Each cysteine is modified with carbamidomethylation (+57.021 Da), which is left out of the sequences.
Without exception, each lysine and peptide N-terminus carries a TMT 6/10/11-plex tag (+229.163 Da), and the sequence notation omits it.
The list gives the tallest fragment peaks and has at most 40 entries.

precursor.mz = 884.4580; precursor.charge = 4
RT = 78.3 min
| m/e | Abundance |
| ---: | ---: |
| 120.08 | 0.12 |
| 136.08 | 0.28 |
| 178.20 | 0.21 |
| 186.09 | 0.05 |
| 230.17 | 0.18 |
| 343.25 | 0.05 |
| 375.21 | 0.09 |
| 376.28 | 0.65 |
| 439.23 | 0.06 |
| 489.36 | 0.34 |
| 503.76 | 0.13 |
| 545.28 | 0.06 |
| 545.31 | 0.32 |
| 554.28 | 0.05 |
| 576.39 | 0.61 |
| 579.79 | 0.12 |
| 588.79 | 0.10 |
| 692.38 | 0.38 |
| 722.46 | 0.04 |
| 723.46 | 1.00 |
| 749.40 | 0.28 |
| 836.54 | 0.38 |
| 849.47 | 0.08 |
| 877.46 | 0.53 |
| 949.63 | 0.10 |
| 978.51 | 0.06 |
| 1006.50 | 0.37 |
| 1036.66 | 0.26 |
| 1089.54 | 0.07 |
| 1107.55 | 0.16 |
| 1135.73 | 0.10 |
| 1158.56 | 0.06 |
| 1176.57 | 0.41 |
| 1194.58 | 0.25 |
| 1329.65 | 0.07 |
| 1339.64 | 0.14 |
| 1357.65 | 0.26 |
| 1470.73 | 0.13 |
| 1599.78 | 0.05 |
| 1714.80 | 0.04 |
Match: LSDFGQETSYIEDNSNQNGAVSLIFSLK
Match probability: 0.99
PTMs: only the fixed ones
Error: +2.8 ppm
Share of listed intensity explained: 89%
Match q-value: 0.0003
Protein match: Phenylalanine-4-hydroxylase (Pah, P16331)
Position in protein: 15-42
Species: Mus musculus
Observed mass: 3533.803 Da
Peaks accounted for: 120.08 = imm(F); 136.08 = imm(Y); 186.09 = internal-GQ; 230.17 = intact tag; 343.25 = b(1); 376.28 = y(1); 489.36 = y(2); 545.31 = b(3); 576.39 = y(3); 692.38 = b(4); 723.46 = y(4); 749.40 = b(5); 836.54 = y(5); 849.47 = a(6); 877.46 = b(6); 949.63 = y(6); 978.51 = a(7); 1006.50 = b(7); 1036.66 = y(7); 1089.54 = b(8)-H2O; 1107.55 = b(8); 1135.73 = y(8); 1176.57 = b(9)-H2O; 1194.58 = b(9); 1329.65 = a(10); 1339.64 = b(10)-H2O; 1357.65 = b(10); 1470.73 = b(11); 1599.78 = b(12); 1714.80 = b(13)

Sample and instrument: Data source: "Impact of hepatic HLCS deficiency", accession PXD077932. The material is from Mus musculus. Recorded for this sample: run type: fraction series; material: liver; genotype: Hlcs floxed; time: 24 h fasted; tmt mix: eGFP-injected control and iCre-injected Hlcs liver knockout; fraction: 9. Proteins were digested with trypsin. Run on Orbitrap Fusion Lumos, fragmented with HCD.